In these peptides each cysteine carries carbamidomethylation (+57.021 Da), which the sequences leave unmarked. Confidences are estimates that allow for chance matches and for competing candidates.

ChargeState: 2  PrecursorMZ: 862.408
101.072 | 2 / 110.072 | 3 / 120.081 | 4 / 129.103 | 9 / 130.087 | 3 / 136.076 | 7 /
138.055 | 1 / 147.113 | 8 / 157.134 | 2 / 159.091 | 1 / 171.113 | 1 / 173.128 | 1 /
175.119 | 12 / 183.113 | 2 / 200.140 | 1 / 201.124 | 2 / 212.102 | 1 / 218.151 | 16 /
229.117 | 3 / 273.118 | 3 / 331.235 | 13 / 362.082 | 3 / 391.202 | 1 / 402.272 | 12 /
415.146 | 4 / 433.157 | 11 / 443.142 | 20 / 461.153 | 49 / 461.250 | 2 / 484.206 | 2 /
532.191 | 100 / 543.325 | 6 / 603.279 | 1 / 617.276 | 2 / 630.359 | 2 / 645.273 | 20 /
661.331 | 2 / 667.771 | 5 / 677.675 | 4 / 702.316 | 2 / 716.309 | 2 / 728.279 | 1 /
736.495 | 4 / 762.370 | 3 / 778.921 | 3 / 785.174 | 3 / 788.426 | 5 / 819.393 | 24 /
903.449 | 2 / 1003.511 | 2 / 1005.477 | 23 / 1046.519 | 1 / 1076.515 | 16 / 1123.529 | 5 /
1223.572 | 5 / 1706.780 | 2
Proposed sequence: LDTGNFAWGTEASAQR 99%
Bond coverage: 9 of 15; Source protein: 40S ribosomal protein S8 (Tb08.11J15.560, Q57YL6); Residues: 60-75; Taxon: Trypanosoma brucei; Order taken from the database: L1-D2, T3-N5, E11-A12, S13-Q15
Ion assignments: imm Q = 101.072, imm F = 120.081, imm W = 159.091, y1 = 175.119, a2 = 201.124, b2 = 229.117, int TGN = 273.118, y4 = 461.250, b5-NH3 = 484.206, y11-H2O 2+ = 603.279, y6 = 661.331, b7-NH3 = 702.316, y7 = 762.370, y8 = 819.393, y9 = 1005.477, y10 = 1076.515, y11 = 1223.572

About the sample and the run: Sample from Trypanosoma brucei. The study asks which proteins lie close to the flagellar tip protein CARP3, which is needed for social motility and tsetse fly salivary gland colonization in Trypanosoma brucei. Experimental condition: material: cells; time: bloodstream form. enzyme=trypsin. MS used: Q Exactive. Peaks come from MaxQuant's processed lists, in which most multiply charged fragments are given as 1+.